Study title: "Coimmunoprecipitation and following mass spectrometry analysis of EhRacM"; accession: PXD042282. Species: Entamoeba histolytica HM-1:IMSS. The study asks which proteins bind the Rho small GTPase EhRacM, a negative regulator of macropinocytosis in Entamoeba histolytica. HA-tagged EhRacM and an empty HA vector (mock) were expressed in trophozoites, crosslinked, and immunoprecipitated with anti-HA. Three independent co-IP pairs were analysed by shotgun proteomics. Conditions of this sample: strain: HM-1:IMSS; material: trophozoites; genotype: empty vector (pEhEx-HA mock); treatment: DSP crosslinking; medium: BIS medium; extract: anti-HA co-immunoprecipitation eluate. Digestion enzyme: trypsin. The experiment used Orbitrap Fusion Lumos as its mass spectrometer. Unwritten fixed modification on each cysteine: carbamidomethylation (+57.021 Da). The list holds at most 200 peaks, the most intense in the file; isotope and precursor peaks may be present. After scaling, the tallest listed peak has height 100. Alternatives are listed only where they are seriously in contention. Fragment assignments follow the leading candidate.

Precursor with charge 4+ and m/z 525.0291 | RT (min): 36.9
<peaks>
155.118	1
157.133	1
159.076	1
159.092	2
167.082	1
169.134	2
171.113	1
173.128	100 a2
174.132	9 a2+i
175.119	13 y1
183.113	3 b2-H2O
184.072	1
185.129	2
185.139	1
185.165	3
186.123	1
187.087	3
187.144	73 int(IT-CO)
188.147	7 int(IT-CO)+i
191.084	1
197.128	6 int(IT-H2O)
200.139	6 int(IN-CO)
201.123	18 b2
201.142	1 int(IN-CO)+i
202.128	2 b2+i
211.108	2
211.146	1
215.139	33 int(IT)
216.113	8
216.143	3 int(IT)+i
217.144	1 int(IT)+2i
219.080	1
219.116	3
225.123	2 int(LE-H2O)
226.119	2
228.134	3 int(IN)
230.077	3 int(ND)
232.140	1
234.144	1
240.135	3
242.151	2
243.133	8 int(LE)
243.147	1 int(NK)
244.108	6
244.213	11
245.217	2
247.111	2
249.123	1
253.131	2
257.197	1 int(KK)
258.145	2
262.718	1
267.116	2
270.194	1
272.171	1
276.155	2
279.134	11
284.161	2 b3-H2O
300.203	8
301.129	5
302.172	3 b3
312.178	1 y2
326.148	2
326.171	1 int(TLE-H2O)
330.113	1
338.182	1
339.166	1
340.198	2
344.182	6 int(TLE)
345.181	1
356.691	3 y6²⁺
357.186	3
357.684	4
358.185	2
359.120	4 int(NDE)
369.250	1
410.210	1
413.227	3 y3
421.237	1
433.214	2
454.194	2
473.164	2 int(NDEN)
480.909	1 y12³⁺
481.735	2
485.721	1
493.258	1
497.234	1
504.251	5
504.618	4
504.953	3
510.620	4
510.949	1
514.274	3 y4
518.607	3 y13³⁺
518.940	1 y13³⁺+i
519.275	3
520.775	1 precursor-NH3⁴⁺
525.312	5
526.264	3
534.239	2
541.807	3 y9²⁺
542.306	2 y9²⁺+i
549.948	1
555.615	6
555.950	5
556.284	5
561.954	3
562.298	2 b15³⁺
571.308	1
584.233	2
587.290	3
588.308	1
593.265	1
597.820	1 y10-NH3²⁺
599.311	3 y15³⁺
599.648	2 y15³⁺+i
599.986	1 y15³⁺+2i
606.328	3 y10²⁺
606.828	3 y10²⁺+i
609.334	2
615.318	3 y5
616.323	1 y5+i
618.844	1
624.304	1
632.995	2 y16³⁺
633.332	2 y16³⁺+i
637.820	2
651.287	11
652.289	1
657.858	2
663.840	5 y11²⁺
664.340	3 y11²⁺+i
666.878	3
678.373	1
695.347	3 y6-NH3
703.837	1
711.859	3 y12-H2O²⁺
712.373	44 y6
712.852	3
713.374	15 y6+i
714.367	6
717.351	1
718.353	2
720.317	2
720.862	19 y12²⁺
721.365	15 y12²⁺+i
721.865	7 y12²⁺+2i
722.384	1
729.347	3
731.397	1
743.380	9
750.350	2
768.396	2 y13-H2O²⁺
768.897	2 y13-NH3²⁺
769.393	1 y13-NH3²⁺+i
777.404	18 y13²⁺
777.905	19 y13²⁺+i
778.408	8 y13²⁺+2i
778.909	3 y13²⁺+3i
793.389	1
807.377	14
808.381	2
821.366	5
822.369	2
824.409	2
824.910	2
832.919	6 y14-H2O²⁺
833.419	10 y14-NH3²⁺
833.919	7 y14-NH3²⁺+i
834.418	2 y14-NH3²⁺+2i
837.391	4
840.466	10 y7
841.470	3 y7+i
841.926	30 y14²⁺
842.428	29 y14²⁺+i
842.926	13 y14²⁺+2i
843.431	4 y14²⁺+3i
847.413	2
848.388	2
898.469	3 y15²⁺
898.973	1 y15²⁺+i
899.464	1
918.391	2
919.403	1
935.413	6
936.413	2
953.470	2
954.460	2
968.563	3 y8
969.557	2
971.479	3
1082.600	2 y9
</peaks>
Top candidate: SITLEINDENKKPTTTHR
Posterior probability: 99%
Modified residues: none | Elemental formula: C88H149N27O32 | Mass error: +0.5 ppm | Matched intensity: 68% | Backbone bonds with an ion: 16 of 17 | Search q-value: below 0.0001 | Source protein: Uncharacterized protein (EHI_025370, C4M324) | Protein's organism: Entamoeba histolytica | Order not shown by the fragments: S1-I2